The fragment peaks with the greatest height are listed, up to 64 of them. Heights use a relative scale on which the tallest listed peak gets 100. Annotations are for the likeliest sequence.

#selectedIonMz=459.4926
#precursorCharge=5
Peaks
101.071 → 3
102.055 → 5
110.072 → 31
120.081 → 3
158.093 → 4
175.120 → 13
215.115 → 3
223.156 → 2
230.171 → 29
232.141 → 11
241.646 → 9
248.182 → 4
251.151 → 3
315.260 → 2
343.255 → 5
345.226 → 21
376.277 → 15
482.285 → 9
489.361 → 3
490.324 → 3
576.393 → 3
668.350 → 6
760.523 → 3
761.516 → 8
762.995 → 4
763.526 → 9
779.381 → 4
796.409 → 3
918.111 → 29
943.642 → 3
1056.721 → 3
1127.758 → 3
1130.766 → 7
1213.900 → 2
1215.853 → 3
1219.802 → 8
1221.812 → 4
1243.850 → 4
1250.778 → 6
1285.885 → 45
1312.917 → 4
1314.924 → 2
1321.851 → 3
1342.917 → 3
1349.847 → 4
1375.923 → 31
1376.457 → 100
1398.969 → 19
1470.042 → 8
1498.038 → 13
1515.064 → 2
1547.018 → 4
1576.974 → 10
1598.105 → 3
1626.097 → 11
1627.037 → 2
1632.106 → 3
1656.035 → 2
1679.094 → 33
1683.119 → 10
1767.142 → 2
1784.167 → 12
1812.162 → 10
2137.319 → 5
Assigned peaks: 101.071 -> imm. Q | 102.055 -> imm. E | 110.072 -> imm. H | 158.093 -> y(1)-17 | 175.120 -> y(1) | 215.115 -> y(2)-17 | 230.171 -> whole tag | 232.141 -> y(2) | 241.646 -> y(4)^2 | 315.260 -> a(1) | 343.255 -> b(1) | 345.226 -> y(3) | 482.285 -> y(4) | 668.350 -> y(6) | 779.381 -> y(7)-17 | 796.409 -> y(7) | 943.642 -> internal-LK(tmt)K(tmt)D | 1285.885 -> b(5) | 1398.969 -> b(6) | 1470.042 -> a(7) | 1498.038 -> b(7) | 1598.105 -> a(8) | 1626.097 -> b(8) | 1683.119 -> b(9) | 1784.167 -> a(10) | 1812.162 -> b(10)
Rank 1: (tmt)-ILK(tmt)K(tmt)DLVQGEHLGR, probability 99%
Modified residues: a TMT 6/10/11-plex tag on the N-terminus, a TMT 6/10/11-plex tag on K3 and a TMT 6/10/11-plex tag on K4
Chemical formula: C95[13C]12H184N25[15N]3O26
Theoretical neutral mass: 2292.4250 Da
Error: +0.7 ppm
Cleavages seen: 10 of 13
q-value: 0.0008
Source protein: Tyrosine-protein kinase JAK1 (JAK1, P23458)
Residues: 578-591
Taxon: Homo sapiens
Neutral mass: 2292.427 Da

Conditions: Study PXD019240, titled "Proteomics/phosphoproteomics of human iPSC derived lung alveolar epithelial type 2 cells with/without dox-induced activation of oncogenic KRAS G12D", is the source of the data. The sample derives from Homo sapiens. Digestion protease: trypsin. These spectra were measured on Q Exactive HF-X. The peak lists were processed by MaxQuant, which moves fragments of known charge to their 1+ m/z.